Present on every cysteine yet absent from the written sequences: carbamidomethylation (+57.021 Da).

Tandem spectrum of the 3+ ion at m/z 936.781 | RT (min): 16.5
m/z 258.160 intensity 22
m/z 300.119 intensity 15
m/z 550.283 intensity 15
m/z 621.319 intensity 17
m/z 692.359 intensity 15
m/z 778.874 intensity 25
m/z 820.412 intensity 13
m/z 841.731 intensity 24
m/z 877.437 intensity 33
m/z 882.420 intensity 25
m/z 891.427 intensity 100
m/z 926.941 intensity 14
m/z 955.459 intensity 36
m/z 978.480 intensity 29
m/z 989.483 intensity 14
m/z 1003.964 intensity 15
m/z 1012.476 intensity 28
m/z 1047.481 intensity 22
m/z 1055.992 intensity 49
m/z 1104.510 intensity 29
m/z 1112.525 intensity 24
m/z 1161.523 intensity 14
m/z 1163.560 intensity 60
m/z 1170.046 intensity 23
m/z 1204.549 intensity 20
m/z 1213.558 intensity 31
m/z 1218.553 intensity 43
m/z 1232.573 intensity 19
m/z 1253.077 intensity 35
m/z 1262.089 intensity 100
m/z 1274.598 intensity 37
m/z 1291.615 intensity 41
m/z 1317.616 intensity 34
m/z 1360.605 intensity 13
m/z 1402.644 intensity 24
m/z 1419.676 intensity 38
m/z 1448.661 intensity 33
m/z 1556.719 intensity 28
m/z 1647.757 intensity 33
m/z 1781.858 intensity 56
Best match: WVPSDLSNGAPQHQQGGATGGAAATSNTK [very high, 99%]
PTMs: none; Calculated mass: 2807.3223 Da; Share of listed intensity explained: 83%; Bonds covered: 19 of 28; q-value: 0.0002; Protein: methylmalonate-semialdehyde dehydrogenase (CoA acylating) (PPAR00522_LOCUS416, A0A7S0UIT6); Location: 529-557; Measured neutral mass: 2807.321 Da; Stretches of unproven order: W1-V2, P11-Q12, G16-A18, G21-A22, T25-K29
Assignments: [(258.16, "a2"), (300.12, "int. PSD"), (550.28, "y5"), (621.32, "y6"), (692.36, "y7"), (778.87, "y17++"), (820.41, "y9"), (841.73, "y27+++"), (877.44, "y10"), (882.42, "y19-H2O++"), (891.43, "y19++"), (926.94, "y20++"), (955.46, "y21++"), (978.48, "y11"), (1003.96, "y22-NH3++"), (1012.48, "y22++"), (1047.48, "y23-NH3++"), (1055.99, "y23++"), (1112.53, "y24++"), (1161.52, "y25-NH3++"), (1163.56, "y14"), (1170.05, "y25++"), (1204.55, "y26-H2O++"), (1213.56, "y26++"), (1253.08, "y27-H2O++"), (1262.09, "y27++"), (1274.60, "y15-NH3"), (1291.62, "y15"), (1402.64, "y16-NH3"), (1419.68, "y16"), (1556.72, "y17"), (1781.86, "y19")]

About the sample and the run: Sample: Polytomella sp. SAG 198.80. Experimental condition: strain: SAG 198.80; material: cells; medium: HBP medium with butyrate (1 gC/L); time: exponential growth phase. Enzymatic digestion was performed using trypsin. The spectra were recorded on Q Exactive HF.